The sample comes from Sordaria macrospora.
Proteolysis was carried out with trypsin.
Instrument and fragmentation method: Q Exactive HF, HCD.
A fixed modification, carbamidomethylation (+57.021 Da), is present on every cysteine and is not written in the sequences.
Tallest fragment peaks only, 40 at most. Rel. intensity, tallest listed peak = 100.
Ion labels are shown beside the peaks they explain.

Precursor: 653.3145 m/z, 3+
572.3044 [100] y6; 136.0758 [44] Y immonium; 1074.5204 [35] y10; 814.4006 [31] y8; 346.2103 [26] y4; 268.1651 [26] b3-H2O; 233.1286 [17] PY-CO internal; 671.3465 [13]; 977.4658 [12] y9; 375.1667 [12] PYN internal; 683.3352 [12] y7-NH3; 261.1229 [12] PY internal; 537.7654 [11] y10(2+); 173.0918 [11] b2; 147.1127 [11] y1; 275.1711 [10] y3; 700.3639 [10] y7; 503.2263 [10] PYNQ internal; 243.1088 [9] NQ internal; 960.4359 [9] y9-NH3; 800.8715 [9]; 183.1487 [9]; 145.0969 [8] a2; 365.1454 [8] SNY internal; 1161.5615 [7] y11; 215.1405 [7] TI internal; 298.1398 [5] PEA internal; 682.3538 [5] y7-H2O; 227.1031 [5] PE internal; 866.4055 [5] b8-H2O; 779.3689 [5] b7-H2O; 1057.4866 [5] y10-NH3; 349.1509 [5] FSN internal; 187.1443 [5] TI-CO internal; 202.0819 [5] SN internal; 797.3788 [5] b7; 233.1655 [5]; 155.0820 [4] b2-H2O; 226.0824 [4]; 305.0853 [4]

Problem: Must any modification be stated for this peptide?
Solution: No, nothing to report.

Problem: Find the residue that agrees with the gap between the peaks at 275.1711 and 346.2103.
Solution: They sit 71.0392 apart, and that matches alanine (A) (residue mass 71.0371).

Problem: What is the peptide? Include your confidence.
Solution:
- ATIFSNYSPYNQPEAGAK, probability 99%

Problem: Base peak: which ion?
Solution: Peak at m/z 572.3044, assigned y6: the last 6 residues (PEAGAK), charge 1+.

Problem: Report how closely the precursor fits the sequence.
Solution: That is an error of 0.0 ppm, since the calculated m/z is 653.3145.

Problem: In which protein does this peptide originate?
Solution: Amine oxidase domain-containing protein (SMACR_02507, A0A8S8ZV60), residues 326 to 343.